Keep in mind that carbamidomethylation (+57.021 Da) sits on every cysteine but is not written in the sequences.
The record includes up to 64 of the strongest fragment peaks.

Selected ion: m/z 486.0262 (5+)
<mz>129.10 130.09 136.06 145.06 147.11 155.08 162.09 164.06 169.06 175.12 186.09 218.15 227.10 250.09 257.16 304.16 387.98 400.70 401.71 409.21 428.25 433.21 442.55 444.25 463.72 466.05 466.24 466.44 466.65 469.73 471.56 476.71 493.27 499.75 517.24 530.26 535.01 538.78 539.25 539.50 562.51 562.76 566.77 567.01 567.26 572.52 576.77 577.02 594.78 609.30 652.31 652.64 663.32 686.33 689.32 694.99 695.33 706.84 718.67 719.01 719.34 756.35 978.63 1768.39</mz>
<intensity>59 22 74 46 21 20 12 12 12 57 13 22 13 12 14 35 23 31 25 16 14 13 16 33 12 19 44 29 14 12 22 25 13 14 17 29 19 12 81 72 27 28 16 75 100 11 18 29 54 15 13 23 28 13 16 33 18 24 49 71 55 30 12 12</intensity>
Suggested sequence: SGQAQERQESHEQEVNREER [almost certain]
Mass error: -0.8 ppm; Protein: Apolipoprotein B receptor (APOBR, Q0VD83); Protein positions: 153-172; Order taken from the database: S1-G2, R7-E9, Q13-E14, V15-R17
What each peak is: 145.06 -> b2, 175.12 -> y1, 304.16 -> y2, 401.71 -> y6++, 433.21 -> y3, 442.55 -> y10+++, 471.56 -> y11+++, 530.26 -> y8++, 594.78 -> y9++, 609.30 -> y14+++, 652.31 -> y15+++, 652.64 -> y15+++ isotope, 663.32 -> y10++, 686.33 -> y5-NH3, 694.99 -> y16+++, 706.84 -> y11++, 718.67 -> y17+++

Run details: Source species: Homo sapiens. The sample: clinical group: histologically normal; time: fetal; material: gut; extract: basic reversed-phase peptide fractionation; method: basic reversed-phase fractionation, LTQ Orbitrap Elite; fraction: 01. The protease used was trypsin. The method of fragmentation was HCD.